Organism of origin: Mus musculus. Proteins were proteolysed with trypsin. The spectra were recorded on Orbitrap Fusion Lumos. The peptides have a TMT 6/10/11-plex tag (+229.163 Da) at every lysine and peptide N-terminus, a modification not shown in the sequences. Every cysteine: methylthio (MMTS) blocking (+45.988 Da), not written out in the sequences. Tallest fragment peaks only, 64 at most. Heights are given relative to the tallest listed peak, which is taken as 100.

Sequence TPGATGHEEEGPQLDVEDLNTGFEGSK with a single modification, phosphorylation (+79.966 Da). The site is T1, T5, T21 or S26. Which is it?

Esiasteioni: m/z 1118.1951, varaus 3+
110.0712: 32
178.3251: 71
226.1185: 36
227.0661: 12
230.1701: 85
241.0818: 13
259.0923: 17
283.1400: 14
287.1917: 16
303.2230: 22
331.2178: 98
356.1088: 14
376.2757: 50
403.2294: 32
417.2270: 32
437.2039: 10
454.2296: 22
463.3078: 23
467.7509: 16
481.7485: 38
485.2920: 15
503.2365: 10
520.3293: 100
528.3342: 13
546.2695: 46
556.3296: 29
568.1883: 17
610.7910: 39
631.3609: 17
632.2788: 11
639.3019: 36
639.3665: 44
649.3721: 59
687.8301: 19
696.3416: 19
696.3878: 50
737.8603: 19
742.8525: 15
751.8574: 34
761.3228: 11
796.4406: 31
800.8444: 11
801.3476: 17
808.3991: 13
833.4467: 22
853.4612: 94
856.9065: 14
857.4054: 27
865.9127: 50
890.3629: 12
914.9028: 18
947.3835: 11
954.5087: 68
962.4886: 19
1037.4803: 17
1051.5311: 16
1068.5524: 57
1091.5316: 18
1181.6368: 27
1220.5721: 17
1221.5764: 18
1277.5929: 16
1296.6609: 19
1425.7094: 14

The site is T5, and the peptide is written TPGAT[+79.9663]GHEEEGPQLDVEDLNTGFEGSK. ion(s): b(1) at 331.2178, b(3) at 485.2920 and b(4) at 556.3296 | fits: T5 | does not fit: T1. For y(7) at 954.5087, y(8) at 1068.5524 and y(9) at 1181.6368, T5 gives a match and placement on T21 gives none. Evidence: y(3) at 520.3293, y(6) at 853.4612 and y(7) at 954.5087. Fits T5. Does not fit S26.

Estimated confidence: high
Annotated peaks: immonium H = 110.0712, int. PQ = 226.1185, intact tag = 230.1701, int. EE-H2O = 241.0818, int. EE = 259.0923, int. GPQ = 283.1400, a(1) = 303.2230, b(1) = 331.2178, y(1) = 376.2757, b(7)-H3PO4++ = 417.2270, int. PQLD = 454.2296, y(2) = 463.3078, b(8)-H3PO4++ = 481.7485, b(3) = 485.2920, y(3) = 520.3293, a(4) = 528.3342, b(9)-H3PO4++ = 546.2695, b(4) = 556.3296, b(10)-H3PO4++ = 610.7910, y(4)-H2O = 631.3609, b(11)-H3PO4++ = 639.3019, b(5)-H3PO4 = 639.3665, y(4) = 649.3721, b(12)-H3PO4++ = 687.8301, b(6)-H3PO4 = 696.3878, b(13)-H3PO4++ = 751.8574, y(5) = 796.4406, b(13)++ = 800.8444, b(13)++ isotope = 801.3476, b(14)-H3PO4++ = 808.3991, b(7)-H3PO4 = 833.4467, y(6) = 853.4612, b(15)-H3PO4++ = 865.9127, b(15)++ = 914.9028, y(7) = 954.5087, b(8)-H3PO4 = 962.4886, b(18)-H3PO4++ = 1037.4803, y(8)-NH3 = 1051.5311, y(8) = 1068.5524, b(9)-H3PO4 = 1091.5316, y(9) = 1181.6368, b(10)-H3PO4 = 1220.5721, b(10)-H3PO4 isotope = 1221.5764, b(11)-H3PO4 = 1277.5929, y(10) = 1296.6609, y(11) = 1425.7094